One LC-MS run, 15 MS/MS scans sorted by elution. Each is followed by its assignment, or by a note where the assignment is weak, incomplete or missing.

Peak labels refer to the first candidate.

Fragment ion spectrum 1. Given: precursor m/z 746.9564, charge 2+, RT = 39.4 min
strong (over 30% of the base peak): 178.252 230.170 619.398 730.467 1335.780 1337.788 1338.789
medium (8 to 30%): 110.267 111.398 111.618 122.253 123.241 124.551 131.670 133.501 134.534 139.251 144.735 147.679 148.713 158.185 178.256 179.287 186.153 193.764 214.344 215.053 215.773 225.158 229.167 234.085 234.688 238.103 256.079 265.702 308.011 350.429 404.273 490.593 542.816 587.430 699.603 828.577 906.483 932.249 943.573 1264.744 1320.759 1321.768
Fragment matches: -
Candidate peptides: no reliable match

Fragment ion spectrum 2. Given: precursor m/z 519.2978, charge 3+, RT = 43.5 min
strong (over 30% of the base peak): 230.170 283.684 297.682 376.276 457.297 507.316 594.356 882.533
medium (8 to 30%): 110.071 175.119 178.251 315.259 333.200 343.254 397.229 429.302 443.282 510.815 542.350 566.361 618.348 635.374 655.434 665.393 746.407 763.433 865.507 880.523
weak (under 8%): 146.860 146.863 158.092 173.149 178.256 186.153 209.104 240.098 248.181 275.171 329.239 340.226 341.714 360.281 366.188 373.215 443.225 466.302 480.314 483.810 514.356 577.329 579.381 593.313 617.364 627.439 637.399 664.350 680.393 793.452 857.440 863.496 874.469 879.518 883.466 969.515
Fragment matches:
* 376.276 = y1
* 507.316 = y2
* 635.374 = y3
* 763.433 = y4
* 343.254 = b1
* 457.297 = b2
* 594.356 = b3
* 297.682 = b3^2
* 665.393 = b4
* 333.200 = b4^2
* 793.452 = b5
* 397.229 = b5^2
* 617.364 = y3-H2O
* 618.348 = y3-NH3
* 746.407 = y4-NH3
* 874.469 = y5-NH3
* 577.329 = b3-NH3
* 315.259 = a1
* 429.302 = a2
* 566.361 = a3
* 637.399 = a4
* 209.104 = internal HA
* 110.071 = imm H
* 230.170 = cleaved tag
Candidate peptides: {"[TMT6plex]-LNHAQQQMK[TMT6plex]": "99%"}

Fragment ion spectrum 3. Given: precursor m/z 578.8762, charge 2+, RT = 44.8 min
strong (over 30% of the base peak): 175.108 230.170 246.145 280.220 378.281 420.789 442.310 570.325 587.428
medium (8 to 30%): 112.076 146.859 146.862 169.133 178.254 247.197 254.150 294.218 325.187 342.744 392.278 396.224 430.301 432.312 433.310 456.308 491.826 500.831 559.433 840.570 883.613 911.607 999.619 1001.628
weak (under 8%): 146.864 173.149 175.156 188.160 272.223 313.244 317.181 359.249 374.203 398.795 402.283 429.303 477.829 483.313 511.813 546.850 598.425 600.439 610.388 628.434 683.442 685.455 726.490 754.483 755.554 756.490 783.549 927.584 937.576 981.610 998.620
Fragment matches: -
Candidate peptides: unknown

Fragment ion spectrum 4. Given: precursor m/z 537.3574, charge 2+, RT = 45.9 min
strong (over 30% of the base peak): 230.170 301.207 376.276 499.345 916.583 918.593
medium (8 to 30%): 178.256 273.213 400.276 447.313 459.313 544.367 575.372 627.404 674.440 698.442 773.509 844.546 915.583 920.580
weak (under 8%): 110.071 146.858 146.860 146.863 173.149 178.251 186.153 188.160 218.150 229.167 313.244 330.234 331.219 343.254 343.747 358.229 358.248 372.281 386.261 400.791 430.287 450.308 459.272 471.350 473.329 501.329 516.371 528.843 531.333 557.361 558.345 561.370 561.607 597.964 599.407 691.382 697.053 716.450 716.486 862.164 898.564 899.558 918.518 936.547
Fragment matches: -
Candidate peptides: unassigned

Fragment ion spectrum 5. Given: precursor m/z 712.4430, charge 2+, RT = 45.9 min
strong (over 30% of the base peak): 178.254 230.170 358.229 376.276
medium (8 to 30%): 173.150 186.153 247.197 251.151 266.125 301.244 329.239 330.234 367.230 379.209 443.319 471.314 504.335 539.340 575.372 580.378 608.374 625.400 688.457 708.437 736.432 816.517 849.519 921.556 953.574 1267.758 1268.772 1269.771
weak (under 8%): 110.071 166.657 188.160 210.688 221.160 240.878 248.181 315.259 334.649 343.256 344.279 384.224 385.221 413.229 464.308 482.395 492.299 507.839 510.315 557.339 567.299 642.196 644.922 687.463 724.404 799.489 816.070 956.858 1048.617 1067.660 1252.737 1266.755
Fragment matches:
* 376.276 = y1
* 504.335 = y2
* 575.372 = y3
* 688.457 = y4
* 816.517 = y5
* 953.574 = y6
* 358.229 = b1
* 471.314 = b2
* 608.374 = b3
* 736.432 = b4
* 849.519 = b5
* 1048.617 = b7
* 799.489 = y5-NH3
* 330.234 = a1
* 443.319 = a2
* 580.378 = a3
* 708.437 = a4
* 251.151 = internal IH
* 266.125 = internal HQ
* 379.209 = internal IHQ
* 492.299 = internal IHQI
* 110.071 = imm H
* 230.170 = cleaved tag
Candidate peptides: {"[TMT6plex]-QIHQIAQK[TMT6plex]": "99%"}

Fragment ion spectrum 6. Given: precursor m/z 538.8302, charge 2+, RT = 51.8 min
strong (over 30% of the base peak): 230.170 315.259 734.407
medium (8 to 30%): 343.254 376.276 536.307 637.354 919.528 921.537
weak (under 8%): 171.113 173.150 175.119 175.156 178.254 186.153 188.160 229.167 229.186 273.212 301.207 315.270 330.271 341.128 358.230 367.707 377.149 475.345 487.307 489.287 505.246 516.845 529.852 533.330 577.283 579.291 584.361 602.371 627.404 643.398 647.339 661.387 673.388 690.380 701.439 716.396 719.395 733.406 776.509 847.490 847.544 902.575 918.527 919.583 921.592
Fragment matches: -
Candidate peptides: not identified

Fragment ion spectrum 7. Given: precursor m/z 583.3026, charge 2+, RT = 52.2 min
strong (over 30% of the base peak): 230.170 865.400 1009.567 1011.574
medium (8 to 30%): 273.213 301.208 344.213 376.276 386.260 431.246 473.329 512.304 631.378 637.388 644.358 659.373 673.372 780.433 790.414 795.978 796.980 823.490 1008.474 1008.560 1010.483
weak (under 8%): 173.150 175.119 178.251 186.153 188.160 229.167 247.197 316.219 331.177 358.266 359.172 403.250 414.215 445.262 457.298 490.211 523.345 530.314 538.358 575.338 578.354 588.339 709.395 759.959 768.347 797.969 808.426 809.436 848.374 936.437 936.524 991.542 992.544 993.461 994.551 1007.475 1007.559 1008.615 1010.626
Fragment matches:
* 175.119 = y1
* 768.347 = y7
* 865.400 = y8
* 301.208 = b1
* 512.304 = b4
* 659.373 = b5
* 790.414 = b6
* 359.172 = y3-NH3
* 490.211 = y4-NH3
* 848.374 = y8-NH3
* 273.213 = a1
* 631.378 = a5
* 230.170 = cleaved tag
Candidate peptides: {"[TMT6plex]-APGGFMSNR": "95%"}

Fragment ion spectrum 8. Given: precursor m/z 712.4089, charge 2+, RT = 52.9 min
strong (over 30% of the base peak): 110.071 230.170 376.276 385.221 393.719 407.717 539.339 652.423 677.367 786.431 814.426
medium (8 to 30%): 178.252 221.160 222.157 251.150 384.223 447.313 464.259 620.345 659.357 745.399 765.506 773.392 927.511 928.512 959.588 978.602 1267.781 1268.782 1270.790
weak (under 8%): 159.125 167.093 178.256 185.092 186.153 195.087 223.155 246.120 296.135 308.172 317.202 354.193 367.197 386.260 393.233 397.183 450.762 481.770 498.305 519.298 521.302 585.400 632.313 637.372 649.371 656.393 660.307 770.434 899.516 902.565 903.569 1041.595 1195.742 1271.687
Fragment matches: -
Candidate peptides: no confident match

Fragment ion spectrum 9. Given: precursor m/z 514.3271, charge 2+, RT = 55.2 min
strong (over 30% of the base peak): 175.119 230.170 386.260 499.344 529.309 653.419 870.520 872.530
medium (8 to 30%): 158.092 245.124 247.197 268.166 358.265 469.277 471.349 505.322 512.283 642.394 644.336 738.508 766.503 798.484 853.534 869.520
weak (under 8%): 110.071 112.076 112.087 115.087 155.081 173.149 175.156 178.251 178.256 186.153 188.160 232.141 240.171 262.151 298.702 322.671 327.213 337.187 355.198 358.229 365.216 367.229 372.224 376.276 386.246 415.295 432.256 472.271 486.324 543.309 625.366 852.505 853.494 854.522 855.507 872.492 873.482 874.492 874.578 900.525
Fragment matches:
* 175.119 = y1
* 262.151 = y2
* 529.309 = y5
* 642.394 = y6
* 386.260 = b2
* 499.344 = b3
* 766.503 = b6
* 853.534 = b7
* 158.092 = y1-NH3
* 245.124 = y2-NH3
* 512.283 = y5-NH3
* 625.366 = y6-NH3
* 358.265 = a2
* 471.349 = a3
* 738.508 = a6
* 505.322 = prec-H2O^2
* 268.166 = internal GLP
* 355.198 = internal GLPS
* 112.087 = imm R-NH3
* 230.170 = cleaved tag
Candidate peptides: {"[TMT6plex]-VGIGLPSR": "60%", "[TMT6plex]-VGIGPLSR": "10%"}

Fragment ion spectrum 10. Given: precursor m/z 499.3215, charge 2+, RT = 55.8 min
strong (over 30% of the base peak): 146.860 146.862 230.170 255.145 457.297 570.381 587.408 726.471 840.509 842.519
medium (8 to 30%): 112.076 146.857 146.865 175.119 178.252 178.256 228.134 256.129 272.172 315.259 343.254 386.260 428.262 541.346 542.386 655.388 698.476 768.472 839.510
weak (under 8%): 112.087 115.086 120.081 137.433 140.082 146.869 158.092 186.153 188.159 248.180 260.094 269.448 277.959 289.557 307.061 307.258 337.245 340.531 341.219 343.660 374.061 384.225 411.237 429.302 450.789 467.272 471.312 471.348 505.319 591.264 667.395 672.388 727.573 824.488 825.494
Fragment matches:
* 175.119 = y1
* 272.172 = y2
* 655.388 = y6
* 343.254 = b1
* 471.312 = b2
* 726.471 = b5
* 158.092 = y1-NH3
* 255.145 = y2-NH3
* 315.259 = a1
* 698.476 = a5
* 112.087 = imm R-NH3
* 230.170 = cleaved tag
Candidate peptides: {"[TMT6plex]-LQALAPR": "98%"}

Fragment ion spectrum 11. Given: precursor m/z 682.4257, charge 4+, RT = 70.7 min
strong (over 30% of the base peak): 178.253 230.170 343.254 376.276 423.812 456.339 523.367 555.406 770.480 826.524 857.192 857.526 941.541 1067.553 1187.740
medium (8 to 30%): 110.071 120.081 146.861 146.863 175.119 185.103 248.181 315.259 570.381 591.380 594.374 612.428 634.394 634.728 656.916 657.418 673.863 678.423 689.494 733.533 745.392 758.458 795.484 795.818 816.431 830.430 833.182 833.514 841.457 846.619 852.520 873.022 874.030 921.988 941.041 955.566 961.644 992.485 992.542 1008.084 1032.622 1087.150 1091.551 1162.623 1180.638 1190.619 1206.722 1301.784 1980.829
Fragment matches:
* 376.276 = y1
* 733.533 = y2
* 846.619 = y3
* 423.812 = y3^2
* 961.644 = y4
* 1187.740 = y6
* 594.374 = y6^2
* 1301.784 = y7
* 591.380 = y9^3
* 634.394 = y10^3
* 795.484 = y15^3
* 343.254 = b1
* 456.339 = b2
* 555.406 = b3
* 612.428 = b4
* 826.524 = b6
* 955.566 = b7
* 656.916 = b8^2
* 770.480 = b10^2
* 941.041 = b13^2
* 315.259 = a1
* 230.170 = cleaved tag
* 634.728 = y10^3 iso1
* 657.418 = b8^2 iso1
* 795.818 = y15^3 iso1
* 941.541 = b13^2 iso1
Candidate peptides: {"[TMT6plex]-LLVGVDEK[TMT6plex]LNPEDIK[TMT6plex]K[TMT6plex]": "99%"}

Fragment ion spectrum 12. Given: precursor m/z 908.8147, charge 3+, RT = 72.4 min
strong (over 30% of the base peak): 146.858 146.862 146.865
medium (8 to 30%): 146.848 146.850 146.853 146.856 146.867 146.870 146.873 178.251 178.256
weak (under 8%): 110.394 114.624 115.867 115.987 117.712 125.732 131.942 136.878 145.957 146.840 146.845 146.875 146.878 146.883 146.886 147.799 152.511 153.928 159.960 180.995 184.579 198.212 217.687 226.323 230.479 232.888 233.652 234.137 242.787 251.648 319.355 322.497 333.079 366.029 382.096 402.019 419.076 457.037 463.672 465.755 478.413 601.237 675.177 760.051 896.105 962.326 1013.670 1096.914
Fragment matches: -
Candidate peptides: no confident match

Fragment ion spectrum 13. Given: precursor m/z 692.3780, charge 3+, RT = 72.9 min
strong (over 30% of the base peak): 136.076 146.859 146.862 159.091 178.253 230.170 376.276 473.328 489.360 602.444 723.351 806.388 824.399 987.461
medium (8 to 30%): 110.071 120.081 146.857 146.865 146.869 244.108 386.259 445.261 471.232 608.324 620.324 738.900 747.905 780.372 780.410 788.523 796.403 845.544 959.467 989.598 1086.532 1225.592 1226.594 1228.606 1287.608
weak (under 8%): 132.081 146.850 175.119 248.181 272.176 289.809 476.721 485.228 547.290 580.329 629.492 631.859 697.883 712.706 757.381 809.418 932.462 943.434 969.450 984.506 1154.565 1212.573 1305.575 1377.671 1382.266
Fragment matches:
* 376.276 = y1
* 489.360 = y2
* 602.444 = y3
* 788.523 = y4
* 845.544 = y5
* 989.598 = y7
* 445.261 = b3
* 608.324 = b4
* 723.351 = b5
* 824.399 = b6
* 987.461 = b7
* 1086.532 = b8
* 1287.608 = b11
* 806.388 = b6-H2O
* 969.450 = b7-H2O
* 1212.573 = b10-H2O
* 580.329 = a4
* 796.403 = a6
* 959.467 = a7
* 244.108 = internal GW
* 136.076 = imm Y
* 159.091 = imm W
* 230.170 = cleaved tag
Candidate peptides: {"[TMT6plex]-GGTYDTYVGSGWLIK[TMT6plex]": "99%"}

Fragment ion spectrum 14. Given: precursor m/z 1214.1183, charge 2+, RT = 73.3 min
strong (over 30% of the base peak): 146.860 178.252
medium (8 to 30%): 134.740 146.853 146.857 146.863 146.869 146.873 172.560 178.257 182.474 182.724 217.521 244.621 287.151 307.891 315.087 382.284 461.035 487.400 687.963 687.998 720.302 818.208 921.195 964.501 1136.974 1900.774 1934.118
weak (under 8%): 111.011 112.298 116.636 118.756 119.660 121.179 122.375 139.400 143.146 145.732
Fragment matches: -
Candidate peptides: unassigned

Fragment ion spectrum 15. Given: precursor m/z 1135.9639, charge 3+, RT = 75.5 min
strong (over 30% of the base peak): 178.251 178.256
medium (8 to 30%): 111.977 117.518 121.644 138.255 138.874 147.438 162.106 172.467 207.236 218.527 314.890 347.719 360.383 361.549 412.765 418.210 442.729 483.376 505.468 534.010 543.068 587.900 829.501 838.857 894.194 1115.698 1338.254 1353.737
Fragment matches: -
Candidate peptides: none found

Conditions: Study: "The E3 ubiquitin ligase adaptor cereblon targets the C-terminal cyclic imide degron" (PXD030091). Species in the dataset: Homo sapiens and Bos taurus. Recorded for this sample: strain: HEK293T; material: cultured cells; extract: tryptic peptides, high-pH reversed-phase fraction; fraction: 14. The sample was digested using trypsin. Mass spectrometer Orbitrap Fusion Lumos, fragmentation HCD.